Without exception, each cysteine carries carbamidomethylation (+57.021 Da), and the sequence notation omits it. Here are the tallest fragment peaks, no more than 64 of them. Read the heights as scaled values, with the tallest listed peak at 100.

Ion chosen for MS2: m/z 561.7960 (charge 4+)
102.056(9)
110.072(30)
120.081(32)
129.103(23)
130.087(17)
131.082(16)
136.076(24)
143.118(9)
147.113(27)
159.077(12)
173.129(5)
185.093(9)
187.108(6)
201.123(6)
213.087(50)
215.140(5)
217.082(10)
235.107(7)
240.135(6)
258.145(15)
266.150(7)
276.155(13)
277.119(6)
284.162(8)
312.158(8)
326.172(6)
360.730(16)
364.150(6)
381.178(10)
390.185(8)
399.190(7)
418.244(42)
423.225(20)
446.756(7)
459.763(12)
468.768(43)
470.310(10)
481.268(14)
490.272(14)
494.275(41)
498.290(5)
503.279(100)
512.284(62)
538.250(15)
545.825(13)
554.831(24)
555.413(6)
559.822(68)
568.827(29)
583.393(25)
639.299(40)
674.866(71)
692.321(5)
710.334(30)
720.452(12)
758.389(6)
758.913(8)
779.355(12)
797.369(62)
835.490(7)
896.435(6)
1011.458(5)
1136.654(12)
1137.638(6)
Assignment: RTIVLHDTSLPDVSATDFEK 99%
Modifications: none
Formula: C98H158N26O34
Calculated monoisotopic mass: 2243.1434 Da
Mass error: +5.1 ppm
Share of listed intensity explained: 83%
Backbone bonds with an ion: 16 of 19
Source protein: Ketohexokinase (KHK, P50053)
Organism: Homo sapiens
Fragment ions:
503.279	b9-H2O 2+
674.866	b12 2+
559.822	b10-H2O 2+
512.284	b9 2+
797.369	y7
213.087	int PD
468.768	b8 2+
418.244	b7 2+
639.299	y5
120.081	immonium F
110.072	immonium H
710.334	y6
568.827	b10 2+
147.113	y1
583.393	b5
129.103	y1-H2O
423.225	y3
130.087	y1-NH3
131.082	int SA-CO
360.730	b6 2+
258.145	y2-H2O
538.250	y4
276.155	y2
1136.654	b10
779.355	y7-H2O
720.452	b6
459.763	b8-H2O 2+
159.077	int SA
217.082	int DT
470.310	b4
102.056	immonium E
185.093	int PD-CO
312.158	int PDV
390.185	y7-H2O 2+
758.913	b14-H2O 2+
399.190	y7 2+
201.123	int SL
364.150	int TDF
187.108	int VS
326.172	int LPD
896.435	y8
277.119	int FE
173.129	int SL-CO
1011.458	y9
692.321	y6-H2O
215.140	int TI

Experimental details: In terms of species, the sample is from Homo sapiens. The sample: method: Q Exactive, LC-MS/MS. For these spectra the fragmentation method was HCD.